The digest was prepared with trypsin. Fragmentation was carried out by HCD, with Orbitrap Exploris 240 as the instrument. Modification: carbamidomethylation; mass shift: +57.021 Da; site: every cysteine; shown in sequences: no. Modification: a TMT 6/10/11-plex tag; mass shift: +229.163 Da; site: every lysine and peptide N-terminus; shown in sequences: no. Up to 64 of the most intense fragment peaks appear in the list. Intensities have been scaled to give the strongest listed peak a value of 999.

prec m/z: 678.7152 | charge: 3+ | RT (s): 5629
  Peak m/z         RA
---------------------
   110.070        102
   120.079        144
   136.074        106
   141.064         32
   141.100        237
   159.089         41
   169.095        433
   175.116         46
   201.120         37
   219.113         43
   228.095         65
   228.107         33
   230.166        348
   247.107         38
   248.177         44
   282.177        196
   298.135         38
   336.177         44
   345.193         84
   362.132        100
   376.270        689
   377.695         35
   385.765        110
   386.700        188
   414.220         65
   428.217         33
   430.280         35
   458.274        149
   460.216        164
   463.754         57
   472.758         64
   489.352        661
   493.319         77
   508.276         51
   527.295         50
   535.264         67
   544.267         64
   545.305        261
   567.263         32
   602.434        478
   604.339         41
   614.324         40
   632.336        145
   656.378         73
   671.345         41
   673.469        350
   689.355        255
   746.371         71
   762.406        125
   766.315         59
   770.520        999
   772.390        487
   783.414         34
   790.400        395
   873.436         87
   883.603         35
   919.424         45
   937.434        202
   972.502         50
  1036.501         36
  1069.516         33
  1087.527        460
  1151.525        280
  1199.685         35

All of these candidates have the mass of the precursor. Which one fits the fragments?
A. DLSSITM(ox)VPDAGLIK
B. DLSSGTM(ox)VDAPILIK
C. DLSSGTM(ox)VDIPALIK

Best fit: C

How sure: near certain, 99%
Assigned peaks:
- int(PA-28), 141.100
- int(PA), 169.095
- int(LS), 201.120
- int(M(ox)V-28), 219.113
- whole tag, 230.166
- int(M(ox)V), 247.107
- int(IPA), 282.177
- b1, 345.193
- int(M(ox)VD), 362.132
- y1, 376.270
- y5(2+), 385.765
- a2, 430.280
- b2, 458.274
- y2, 489.352
- b3-18, 527.295
- b3, 545.305
- y3, 602.434
- a4, 604.339
- b4-18, 614.324
- b4, 632.336
- b5-18, 671.345
- y4, 673.469
- b5, 689.355
- a6, 762.406
- y5, 770.520
- b6-18, 772.390
- b6, 790.400
- b7-64, 873.436
- y6, 883.603
- b7-18, 919.424
- b7, 937.434
- b8-64, 972.502
- b8, 1036.501
- b9-64, 1087.527
- b9, 1151.525